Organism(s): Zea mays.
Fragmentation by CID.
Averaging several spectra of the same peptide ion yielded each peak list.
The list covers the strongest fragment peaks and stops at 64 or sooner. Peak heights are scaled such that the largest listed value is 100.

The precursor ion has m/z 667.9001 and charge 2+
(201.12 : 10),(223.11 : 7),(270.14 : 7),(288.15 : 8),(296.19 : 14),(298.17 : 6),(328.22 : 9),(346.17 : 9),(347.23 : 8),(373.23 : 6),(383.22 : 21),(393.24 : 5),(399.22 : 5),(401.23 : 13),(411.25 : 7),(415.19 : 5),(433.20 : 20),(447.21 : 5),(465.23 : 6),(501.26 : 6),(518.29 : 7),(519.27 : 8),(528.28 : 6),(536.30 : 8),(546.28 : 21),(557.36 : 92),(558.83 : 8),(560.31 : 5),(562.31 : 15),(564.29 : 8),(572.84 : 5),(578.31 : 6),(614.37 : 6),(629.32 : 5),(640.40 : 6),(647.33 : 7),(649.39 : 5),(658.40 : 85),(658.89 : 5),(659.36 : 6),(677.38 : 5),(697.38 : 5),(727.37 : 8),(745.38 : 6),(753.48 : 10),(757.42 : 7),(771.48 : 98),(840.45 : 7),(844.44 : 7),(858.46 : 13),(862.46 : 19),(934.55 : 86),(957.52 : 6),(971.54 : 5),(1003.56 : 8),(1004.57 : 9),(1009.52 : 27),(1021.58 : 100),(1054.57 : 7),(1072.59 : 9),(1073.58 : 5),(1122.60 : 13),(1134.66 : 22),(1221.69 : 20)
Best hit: LSLSYLTPLSLK, probability 99%
PTMs: none
Molecular formula: C63H107N13O18
Monoisotopic mass: 1333.7857 Da
Stretches of unproven order: P8-L9, S10-K12
Peak annotations: 201.12 [b2] | 270.14 [internal SLS-H2O] | 288.15 [internal SLS] | 296.19 [b3-H2O] | 298.17 [internal PLS] | 347.23 [y3] | 383.22 [b4-H2O] | 399.22 [internal TPLS] | 401.23 [b4] | 411.25 [internal PLSL] | 465.23 [internal SYLT] | 536.30 [a5] | 546.28 [b5-H2O] | 557.36 [y5] | 558.83 [y10-H2O++] | 564.29 [b5] | 649.39 [a6] | 658.40 [y6] | 658.89 [p-H2O++] | 677.38 [b6] | 753.48 [y7-H2O] | 771.48 [y7] | 934.55 [y8] | 1003.56 [y9-H2O] | 1004.57 [y9-H2O M+1] | 1021.58 [y9] | 1134.66 [y10] | 1221.69 [y11]